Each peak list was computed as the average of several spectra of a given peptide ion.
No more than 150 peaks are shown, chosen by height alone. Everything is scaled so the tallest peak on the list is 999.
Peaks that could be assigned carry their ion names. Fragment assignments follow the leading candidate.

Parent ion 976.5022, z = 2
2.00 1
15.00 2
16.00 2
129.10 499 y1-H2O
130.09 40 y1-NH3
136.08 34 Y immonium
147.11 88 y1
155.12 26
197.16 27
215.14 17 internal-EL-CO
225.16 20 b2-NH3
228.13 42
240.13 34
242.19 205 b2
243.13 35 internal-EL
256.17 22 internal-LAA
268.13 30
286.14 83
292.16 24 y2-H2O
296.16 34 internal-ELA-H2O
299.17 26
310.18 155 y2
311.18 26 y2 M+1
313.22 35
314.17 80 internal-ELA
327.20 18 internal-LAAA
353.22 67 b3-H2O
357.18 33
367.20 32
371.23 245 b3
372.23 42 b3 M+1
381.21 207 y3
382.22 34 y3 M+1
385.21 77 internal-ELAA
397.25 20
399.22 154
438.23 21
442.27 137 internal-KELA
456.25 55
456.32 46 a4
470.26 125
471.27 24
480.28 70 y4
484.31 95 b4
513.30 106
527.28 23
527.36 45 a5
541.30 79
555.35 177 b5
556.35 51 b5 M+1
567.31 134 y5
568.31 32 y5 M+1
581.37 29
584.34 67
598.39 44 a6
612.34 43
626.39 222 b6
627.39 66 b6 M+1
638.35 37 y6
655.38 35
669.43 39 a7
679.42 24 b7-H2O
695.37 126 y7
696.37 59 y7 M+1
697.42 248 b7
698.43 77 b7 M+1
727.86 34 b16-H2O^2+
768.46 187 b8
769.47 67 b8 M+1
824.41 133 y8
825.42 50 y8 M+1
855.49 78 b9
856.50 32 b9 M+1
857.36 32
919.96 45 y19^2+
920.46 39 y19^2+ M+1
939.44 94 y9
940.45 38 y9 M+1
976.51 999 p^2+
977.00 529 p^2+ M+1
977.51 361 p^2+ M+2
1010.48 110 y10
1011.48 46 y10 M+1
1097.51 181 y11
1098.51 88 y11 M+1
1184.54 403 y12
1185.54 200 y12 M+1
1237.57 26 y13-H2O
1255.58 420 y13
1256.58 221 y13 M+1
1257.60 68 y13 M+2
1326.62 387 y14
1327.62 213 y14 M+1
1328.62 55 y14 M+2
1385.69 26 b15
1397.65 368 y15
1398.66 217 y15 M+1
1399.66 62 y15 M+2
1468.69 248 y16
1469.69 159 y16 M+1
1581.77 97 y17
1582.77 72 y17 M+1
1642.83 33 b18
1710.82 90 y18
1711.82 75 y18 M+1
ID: LKELAAAASSADEGASVAYK
Probability: 99%
PTMs: none; Molecular formula: C84H138N22O31; Intensity explained: 90%; Bond coverage: 19 of 19; Stretches of unproven order: none

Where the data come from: Taxon: Escherichia coli. MS2 fragmentation method: HCD.